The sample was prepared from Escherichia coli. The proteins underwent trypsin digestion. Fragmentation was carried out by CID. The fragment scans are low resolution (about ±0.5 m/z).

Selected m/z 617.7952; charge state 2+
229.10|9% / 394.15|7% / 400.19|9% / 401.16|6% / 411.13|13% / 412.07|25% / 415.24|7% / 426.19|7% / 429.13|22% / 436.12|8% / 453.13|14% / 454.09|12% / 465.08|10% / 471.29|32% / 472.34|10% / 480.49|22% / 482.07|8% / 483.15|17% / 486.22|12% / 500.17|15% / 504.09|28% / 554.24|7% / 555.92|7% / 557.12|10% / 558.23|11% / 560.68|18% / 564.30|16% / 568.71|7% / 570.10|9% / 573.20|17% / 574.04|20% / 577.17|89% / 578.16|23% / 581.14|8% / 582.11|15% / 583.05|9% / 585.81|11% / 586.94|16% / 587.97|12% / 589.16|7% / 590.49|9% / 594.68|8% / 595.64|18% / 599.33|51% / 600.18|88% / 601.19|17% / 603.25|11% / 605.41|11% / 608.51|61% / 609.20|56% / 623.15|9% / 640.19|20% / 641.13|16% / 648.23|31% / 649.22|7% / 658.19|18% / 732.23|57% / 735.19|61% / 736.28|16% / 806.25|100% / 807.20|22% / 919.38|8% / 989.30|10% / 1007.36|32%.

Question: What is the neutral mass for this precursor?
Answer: The value is 1233.576 Da, the product of (m/z − 1.00728) and 2.

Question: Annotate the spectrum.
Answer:
577.17	y(5)
648.23	y(6) +A
735.19	y(7) +S
806.25	y(8) +A
919.38	y(9) +I
429.13	b(5)
500.17	b(6) +A
658.19	b(8) +SA
411.13	b(5)-H2O
412.07	b(5)-NH3
482.07	b(6)-H2O
483.15	b(6)-NH3
570.10	b(7)-NH3
640.19	b(8)-H2O
608.51	parent-H2O^2
578.16	y(5) M+1
649.22	y(6) M+1
736.28	y(7) M+1
807.20	y(8) M+1

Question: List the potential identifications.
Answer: GSGNIASAPAM(ox)SR (confidence 99%)

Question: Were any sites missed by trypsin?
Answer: It has none.

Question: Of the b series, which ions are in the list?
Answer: b5, b6 and b8.

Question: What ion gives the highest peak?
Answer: The peak at m/z 806.25 is the ion y(8), which here means the last 8 residues (ASAPAMSR), charge 1+.

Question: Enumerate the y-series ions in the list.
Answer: y5, y6, y7, y8 and y9.